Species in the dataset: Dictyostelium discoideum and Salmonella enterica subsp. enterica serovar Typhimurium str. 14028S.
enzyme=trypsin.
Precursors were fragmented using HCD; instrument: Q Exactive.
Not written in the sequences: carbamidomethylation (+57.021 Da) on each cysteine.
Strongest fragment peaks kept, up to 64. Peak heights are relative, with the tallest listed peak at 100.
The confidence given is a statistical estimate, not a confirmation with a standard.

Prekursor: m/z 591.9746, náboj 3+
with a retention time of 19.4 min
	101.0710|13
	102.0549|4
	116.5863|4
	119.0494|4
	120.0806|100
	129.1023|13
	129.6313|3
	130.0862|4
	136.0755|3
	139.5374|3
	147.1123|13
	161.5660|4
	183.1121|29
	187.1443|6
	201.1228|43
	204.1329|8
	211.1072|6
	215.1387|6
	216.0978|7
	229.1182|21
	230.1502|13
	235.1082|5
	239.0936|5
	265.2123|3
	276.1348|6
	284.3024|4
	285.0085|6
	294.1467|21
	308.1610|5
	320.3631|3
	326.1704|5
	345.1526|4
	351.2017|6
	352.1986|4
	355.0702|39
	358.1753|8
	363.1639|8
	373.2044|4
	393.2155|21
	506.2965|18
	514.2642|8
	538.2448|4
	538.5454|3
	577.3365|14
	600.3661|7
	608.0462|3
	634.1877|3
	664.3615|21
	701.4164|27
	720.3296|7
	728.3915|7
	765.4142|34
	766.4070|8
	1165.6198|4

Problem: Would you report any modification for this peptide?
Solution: Yes - oxidation on M15.

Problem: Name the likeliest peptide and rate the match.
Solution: EVFSQFGTITSAIVM(+15.99)K
Posterior probability: 0.99

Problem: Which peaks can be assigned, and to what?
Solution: 147.11 [y1]; 294.15 [y2]; 393.22 [y3]; 506.30 [y4]; 577.34 [y5]; 664.36 [y6]; 765.41 [y7]; 229.12 [b2]; 129.10 [y1-H2O]; 130.09 [y1-NH3]; 230.15 [y2-CH4SO]; 276.13 [y2-H2O]; 600.37 [y6-CH4SO]; 701.42 [y7-CH4SO]; 1165.62 [y11-H2O]; 211.11 [b2-H2O]; 358.18 [b3-H2O]; 720.33 [b6-H2O]; 102.05 [a1]; 201.12 [a2]; 187.14 [int. TI-CO]; 215.14 [int. TI]; 216.10 [int. SQ]; 235.11 [int. FS]; 345.15 [int. FSQ-H2O]; 363.16 [int. FSQ]; 373.20 [int. GTIT]; 101.07 [Imm-Q]; 120.08 [Imm-F]

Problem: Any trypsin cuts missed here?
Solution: Missed sites: 0.

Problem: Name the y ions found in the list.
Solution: y1, y2, y3, y4, y5, y6 and y7.